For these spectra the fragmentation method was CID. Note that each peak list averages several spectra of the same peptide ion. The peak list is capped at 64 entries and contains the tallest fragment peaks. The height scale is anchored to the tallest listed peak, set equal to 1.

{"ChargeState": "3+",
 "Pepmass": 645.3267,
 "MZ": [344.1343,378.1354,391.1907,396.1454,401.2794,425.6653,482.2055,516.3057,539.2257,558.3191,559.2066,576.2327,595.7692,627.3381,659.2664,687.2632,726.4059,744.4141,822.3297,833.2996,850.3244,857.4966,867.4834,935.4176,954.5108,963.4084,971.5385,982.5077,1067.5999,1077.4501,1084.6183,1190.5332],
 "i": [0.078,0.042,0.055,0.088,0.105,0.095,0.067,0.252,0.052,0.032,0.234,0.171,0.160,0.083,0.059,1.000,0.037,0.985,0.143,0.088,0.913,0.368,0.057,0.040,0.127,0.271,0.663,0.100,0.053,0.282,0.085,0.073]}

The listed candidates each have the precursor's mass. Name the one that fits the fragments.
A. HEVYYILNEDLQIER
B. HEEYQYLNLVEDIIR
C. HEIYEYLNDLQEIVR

B, i.e. HEEYQYLNLVEDIIR.

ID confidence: 99%
Peak annotations:
- 344.1343: b5++
- 378.1354: b3-H2O
- 391.1907: internal-YLN
- 396.1454: b3
- 401.2794: y3
- 425.6653: b6++
- 482.2055: b7++
- 516.3057: y4
- 539.2257: b8++
- 559.2066: b4
- 595.7692: b9++
- 627.3381: y5-H2O
- 659.2664: a5
- 687.2632: b5
- 726.4059: y6-H2O
- 744.4141: y6
- 822.3297: a6
- 833.2996: b6-NH3
- 850.3244: b6
- 857.4966: y7
- 935.4176: a7
- 954.5108: y8-NH3
- 963.4084: b7
- 971.5385: y8
- 1067.5999: y9-NH3
- 1077.4501: b8
- 1084.6183: y9
- 1190.5332: b9